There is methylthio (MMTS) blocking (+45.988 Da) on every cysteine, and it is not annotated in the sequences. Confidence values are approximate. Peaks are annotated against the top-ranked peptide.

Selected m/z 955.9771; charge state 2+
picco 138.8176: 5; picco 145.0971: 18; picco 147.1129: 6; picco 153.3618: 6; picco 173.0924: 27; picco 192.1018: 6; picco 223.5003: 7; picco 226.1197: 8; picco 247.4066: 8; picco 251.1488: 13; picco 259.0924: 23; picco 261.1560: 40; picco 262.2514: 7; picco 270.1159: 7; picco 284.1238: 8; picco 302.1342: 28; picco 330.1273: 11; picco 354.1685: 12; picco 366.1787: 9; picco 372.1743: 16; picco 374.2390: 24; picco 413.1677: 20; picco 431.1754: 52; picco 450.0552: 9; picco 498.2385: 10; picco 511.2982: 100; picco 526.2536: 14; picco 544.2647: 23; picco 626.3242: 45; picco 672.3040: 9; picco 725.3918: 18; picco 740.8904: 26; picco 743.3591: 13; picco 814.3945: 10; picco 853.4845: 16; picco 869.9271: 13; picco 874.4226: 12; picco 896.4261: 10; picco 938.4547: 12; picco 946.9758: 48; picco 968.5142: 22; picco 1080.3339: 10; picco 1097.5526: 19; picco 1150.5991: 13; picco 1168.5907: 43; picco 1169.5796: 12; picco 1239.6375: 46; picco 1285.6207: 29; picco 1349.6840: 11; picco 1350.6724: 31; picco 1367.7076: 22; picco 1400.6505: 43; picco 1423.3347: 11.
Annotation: y1+ +K (147.1129), y2+ +N (261.1560), y3+ +L (374.2390), y4+ +H (511.2982), y5+ +N[Deamidated] (626.3242), y6+ +V (725.3918), y7+ +K (853.4845), y8+ +D (968.5142), y9+ +E (1097.5526), y10+ +A (1168.5907), y11+ +A (1239.6375), y12+ +Q (1367.7076), y13++ +L (740.8904), y15++ +EE (869.9271), b2+ +TA (173.0924), b3+ +E (302.1342), b4+ +E (431.1754), b5+ +L (544.2647), b7+ +QA (743.3591), b8+ +A (814.3945), b12+ (1285.6207), b13+ +N[Deamidated] (1400.6505), y10-H2O+ (1150.5991), y12-H2O+ (1349.6840), y12-NH3+ (1350.6724), b3-H2O+ (284.1238), b4-H2O+ (413.1677), b5-H2O+ (526.2536), b16-NH3++ (874.4226), a2+ (145.0971), p-H2O++ (946.9758), HL internal (251.1488), EE internal (259.0924), AEE internal (330.1273), N[Deamidated]HL internal (366.1787), EEL internal (372.1743)
Peptide: TAEELQAAEDKVN[Deamidated]HLNK (99%)
Calculated mass: 1909.9381 Da; Mass error: +0.8 ppm; Backbone bonds with an ion: 15 of 16; Neutral mass: 1909.940 Da; Order not shown by the fragments: T1-A2

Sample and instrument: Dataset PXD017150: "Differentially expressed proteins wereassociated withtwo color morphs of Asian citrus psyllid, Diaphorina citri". Species sampled: Diaphorina citri. Enzyme: trypsin. Acquired on Q Exactive.